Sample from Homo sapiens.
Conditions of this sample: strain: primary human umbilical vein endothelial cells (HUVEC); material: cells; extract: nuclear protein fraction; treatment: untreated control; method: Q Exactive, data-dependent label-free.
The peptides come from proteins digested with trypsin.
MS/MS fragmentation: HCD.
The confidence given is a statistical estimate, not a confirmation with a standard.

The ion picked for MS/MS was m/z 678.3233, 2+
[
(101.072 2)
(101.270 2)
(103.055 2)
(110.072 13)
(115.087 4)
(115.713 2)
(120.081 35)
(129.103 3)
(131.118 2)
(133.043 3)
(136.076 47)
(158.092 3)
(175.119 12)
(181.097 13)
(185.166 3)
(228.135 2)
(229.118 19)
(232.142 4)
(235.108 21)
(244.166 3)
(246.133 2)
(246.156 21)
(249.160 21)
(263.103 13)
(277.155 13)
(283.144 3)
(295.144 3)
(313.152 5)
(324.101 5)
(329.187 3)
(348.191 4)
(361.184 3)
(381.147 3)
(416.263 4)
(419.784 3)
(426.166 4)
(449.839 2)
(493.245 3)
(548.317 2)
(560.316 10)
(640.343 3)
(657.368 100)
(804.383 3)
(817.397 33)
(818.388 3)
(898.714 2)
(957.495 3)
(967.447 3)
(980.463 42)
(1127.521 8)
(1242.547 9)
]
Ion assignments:
Imm-F 120.081
Imm-C(cam) 133.043
Imm-Y 136.076
y1-NH3 158.092
y1 175.119
b2 229.118
y2 232.142
N(+0.98)F-CO internal 235.108
N(+0.98)F internal 263.103
PGSA internal 313.152
YC(+57.02) internal 324.101
y7++ 329.187
a3 348.191
y4 416.263
N(+0.98)FY internal 426.166
y6 560.316
y7-NH3 640.343
y7 657.368
y8 817.397
y9 980.463
y10 1127.521
y11 1242.547
Ranked matches:
  IN(+0.98)FYC(+57.02)PGSALGR (confidence 99%)
Calculated mass: 1354.6340 Da
Precursor error: -1.4 ppm
Bonds covered: 9 of 11
Protein match: FACT complex subunit SPT16 (SUPT16H, Q9Y5B9)
Taxon: Homo sapiens
Residues whose order the peaks leave open: G7-S8, A9-L10